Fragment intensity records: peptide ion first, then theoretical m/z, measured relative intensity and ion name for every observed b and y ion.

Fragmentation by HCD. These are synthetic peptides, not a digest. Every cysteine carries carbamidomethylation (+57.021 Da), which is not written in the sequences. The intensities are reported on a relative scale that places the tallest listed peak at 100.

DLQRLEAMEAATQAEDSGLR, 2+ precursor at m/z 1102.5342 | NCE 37
175.119 [35] <y1>,
229.118 [10] <b2>,
345.224 [8] <y3>,
432.257 [100] <y4>,
513.278 [17] <b4>,
547.283 [16] <y5>,
755.405 [18] <b6>,
1045.021 [27] <y19^2+>,
1086.525 [20] <b9>,
1118.544 [17] <y11>,
1247.586 [8] <y12>,
1378.627 [11] <y13>,
1449.664 [15] <y14>,
1578.706 [16] <y15>,
1691.791 [11] <y16>,
1772.812 [20] <b16>

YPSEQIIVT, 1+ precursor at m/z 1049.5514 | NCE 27
219.134 [2] <y2>,
261.123 [4] <b2>,
332.218 [1] <y3>,
348.155 [4] <b3>,
477.198 [11] <b4>,
573.361 [3] <y5>,
605.257 [48] <b5>,
718.341 [100] <b6>,
831.425 [89] <b7>,
886.488 [3] <y8>,
930.493 [56] <b8>

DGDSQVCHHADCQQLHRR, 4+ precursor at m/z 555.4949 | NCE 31
173.056 [42] <b2>,
175.119 [11] <y1>,
234.643 [1] <y3^2+>,
288.083 [31] <b3>,
291.185 [1] <y4^2+>,
331.220 [1] <y2>,
375.115 [7] <b4>,
419.244 [1] <y6^2+>,
440.883 [11] <y10^3+>,
468.279 [1] <y3>,
486.569 [22] <y11^3+>,
499.259 [32] <y7^2+>,
503.173 [2] <b5>,
539.913 [48] <y12^3+>,
556.773 [12] <y8^2+>,
572.935 [78] <y13^3+>,
592.291 [31] <y9^2+>,
615.622 [18] <y14^3+>,
644.632 [100] <y15^3+>,
660.821 [50] <y10^2+>,
682.975 [54] <y16^3+>,
701.982 [16] <y17^3+>,
729.350 [33] <y11^2+>,
809.365 [28] <y12^2+>,
858.900 [16] <y13^2+>,
997.511 [1] <y7>

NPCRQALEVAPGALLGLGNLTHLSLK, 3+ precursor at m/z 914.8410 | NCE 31
147.113 [12] <y1>,
212.103 [7] <b2>,
347.229 [11] <y3>,
485.232 [58] <b8^2+>,
534.766 [26] <b9^2+>,
570.285 [35] <b10^2+>,
647.322 [15] <b12^2+>,
682.841 [33] <b13^2+>,
739.383 [16] <b14^2+>,
802.480 [27] <y16^2+>,
969.457 [25] <b8>,
982.568 [47] <y9>,
1068.526 [33] <b9>,
1139.563 [100] <b10>,
1152.674 [78] <y11>,
1265.758 [34] <y12>,
1603.953 [10] <y16>

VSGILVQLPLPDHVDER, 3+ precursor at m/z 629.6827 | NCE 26
175.119 [4] <y1>,
187.108 [22] <b2>,
244.129 [23] <b3>,
304.162 [37] <y2>,
328.162 [2] <y5^2+>,
357.213 [26] <b4>,
419.188 [3] <y3>,
434.201 [22] <y7^2+>,
470.297 [23] <b5>,
490.743 [3] <y8^2+>,
518.257 [3] <y4>,
539.270 [53] <y9^2+>,
569.366 [7] <b6>,
595.812 [36] <y10^2+>,
655.316 [10] <y5>,
659.841 [25] <y11^2+>,
697.424 [4] <b7>,
709.375 [49] <y12^2+>,
765.917 [71] <y13^2+>,
770.343 [2] <y6>,
810.508 [5] <b8>,
822.459 [4] <y14^2+>,
850.970 [25] <y15^2+>,
867.396 [39] <y7>,
894.486 [25] <y16^2+>,
980.480 [4] <y8>,
1077.532 [100] <y9>,
1190.616 [12] <y10>,
1318.675 [5] <y11>,
1417.743 [1] <y12>

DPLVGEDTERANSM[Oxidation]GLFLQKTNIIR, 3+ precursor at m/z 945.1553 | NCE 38
175.119 [40] <y1>,
213.087 [77] <b2>,
288.203 [8] <y2>,
326.171 [100] <b3>,
372.740 [2] <y6^2+>,
401.287 [3] <y3>,
425.239 [11] <b4>,
482.261 [4] <b5>,
515.330 [9] <y4>,
566.846 [3] <y9^2+>,
611.304 [2] <b6>,
616.378 [19] <y5>,
744.473 [15] <y6>,
872.531 [24] <y7>,
939.523 [2] <y16^2+>,
985.615 [16] <y8>,
1054.568 [4] <y18^2+>,
1132.684 [14] <y9>,
1176.602 [2] <y20^2+>,
1205.113 [8] <y21^2+>,
1254.647 [3] <y22^2+>,
1302.789 [6] <y11>

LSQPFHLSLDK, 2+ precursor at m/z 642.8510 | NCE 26
147.113 [7] <y1>,
201.123 [5] <b2>,
262.140 [5] <y2>,
329.182 [5] <b3>,
375.224 [1] <y3>,
426.235 [1] <b4>,
462.256 [7] <y4>,
478.764 [17] <y8^2+>,
542.793 [10] <y9^2+>,
569.798 [1] <b10^2+>,
573.303 [1] <b5>,
575.340 [5] <y5>,
586.309 [29] <y10^2+>,
710.362 [3] <b6>,
712.399 [7] <y6>,
823.446 [3] <b7>,
859.467 [5] <y7>,
910.478 [1] <b8>,
956.520 [100] <y8>,
1023.562 [2] <b9>,
1084.579 [3] <y9>,
1138.589 [7] <b10>,
1171.611 [3] <y10>

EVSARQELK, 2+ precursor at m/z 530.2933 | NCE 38
147.113 [43] <y1>,
229.118 [8] <b2>,
260.197 [14] <y2>,
416.238 [9] <y7^2+>,
465.772 [5] <y8^2+>,
543.289 [7] <b5>,
671.347 [8] <b6>,
673.399 [5] <y5>,
744.436 [11] <y6>,
800.390 [49] <b7>,
831.468 [100] <y7>,
913.474 [16] <b8>

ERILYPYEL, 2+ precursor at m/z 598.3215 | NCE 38
132.102 [19] <y1>,
256.663 [1] <b4^2+>,
286.151 [10] <b2>,
338.195 [1] <b5^2+>,
386.721 [3] <b6^2+>,
399.235 [7] <b3>,
424.208 [2] <y3>,
512.319 [31] <b4>,
521.261 [3] <y4>,
675.382 [100] <b5>,
684.324 [1] <y5>,
772.435 [4] <b6>,
935.499 [16] <b7>,
1064.541 [6] <b8>

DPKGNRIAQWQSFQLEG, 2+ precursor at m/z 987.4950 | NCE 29
213.087 [5] <b2>,
647.836 [8] <b11^2+>,
691.352 [11] <b12^2+>,
764.886 [12] <b13^2+>,
828.916 [22] <b14^2+>,
852.469 [11] <b8>,
881.455 [12] <y15^2+>,
885.458 [35] <b15^2+>,
929.982 [100] <y16^2+>,
949.979 [12] <b16^2+>,
980.527 [14] <b9>,
1294.665 [13] <b11>,
1633.808 [7] <y14>

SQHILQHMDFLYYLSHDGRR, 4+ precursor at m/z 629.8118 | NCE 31
130.085 [2] <y3^3+>,
175.119 [28] <y1>,
194.624 [16] <y3^2+>,
216.098 [25] <b2>,
320.667 [2] <y5^2+>,
353.157 [39] <b3>,
364.183 [4] <y6^2+>,
388.242 [19] <y3>,
420.725 [3] <y7^2+>,
422.725 [26] <b7^2+>,
466.241 [20] <b4>,
488.245 [14] <b8^2+>,
502.257 [15] <y8^2+>,
503.268 [3] <y4>,
545.759 [20] <b9^2+>,
579.325 [13] <b5>,
583.789 [29] <y9^2+>,
603.955 [30] <y14^3+>,
619.293 [13] <b10^2+>,
626.307 [4] <b15^3+>,
640.327 [23] <y5>,
640.331 [23] <y10^2+>,
675.835 [5] <b11^2+>,
684.335 [25] <y16^3+>,
707.383 [21] <b6>,
710.335 [9] <b17^3+>,
713.865 [68] <y11^2+>,
722.030 [34] <y17^3+>,
757.366 [11] <b12^2+>,
767.716 [69] <y18^3+>,
771.378 [100] <y12^2+>,
836.899 [74] <y13^2+>,
840.443 [8] <y7>,
844.442 [9] <b7>,
895.440 [4] <b14^2+>,
905.428 [29] <y14^2+>,
969.457 [11] <y15^2+>,
1025.999 [32] <y16^2+>

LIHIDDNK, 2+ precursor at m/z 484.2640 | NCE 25
147.113 [3] <y1>,
227.175 [7] <b2>,
261.156 [28] <y2>,
364.234 [17] <b3>,
371.180 [100] <y6^2+>,
376.183 [4] <y3>,
427.722 [12] <y7^2+>,
477.318 [3] <b4>,
491.210 [7] <y4>,
592.345 [3] <b5>,
604.294 [16] <y5>,
707.372 [15] <b6>,
741.353 [28] <y6>,
821.415 [2] <b7>,
854.437 [1] <y7>

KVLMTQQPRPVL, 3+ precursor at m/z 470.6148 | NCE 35
132.102 [17] <y1>,
228.171 [4] <b2>,
231.170 [1] <y2>,
287.175 [2] <b5^2+>,
291.192 [6] <y5^2+>,
328.223 [5] <y3>,
341.255 [12] <b3>,
351.204 [2] <b6^2+>,
415.234 [1] <b7^2+>,
472.295 [15] <b4>,
484.324 [4] <y4>,
541.811 [4] <b9^2+>,
573.343 [9] <b5>,
581.377 [100] <y5>,
639.871 [4] <b11^2+>,
701.401 [8] <b6>,
709.436 [16] <y6>,
829.460 [1] <b7>,
837.494 [2] <y7>

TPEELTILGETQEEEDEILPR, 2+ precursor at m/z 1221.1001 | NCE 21
175.119 [10] <y1>,
272.172 [94] <y2>,
385.256 [79] <y3>,
498.340 [12] <y4>,
570.277 [25] <b5>,
627.382 [16] <y5>,
671.325 [25] <b6>,
784.409 [54] <b7>,
871.452 [23] <y7>,
897.493 [74] <b8>,
954.514 [14] <b9>,
1000.495 [22] <y8>,
1083.557 [25] <b10>,
1129.537 [15] <y9>,
1257.596 [20] <y10>,
1312.663 [11] <b12>,
1358.643 [31] <y11>,
1487.686 [20] <y12>,
1544.708 [100] <y13>,
1657.792 [59] <y14>,
1770.876 [15] <y15>,
1871.923 [13] <y16>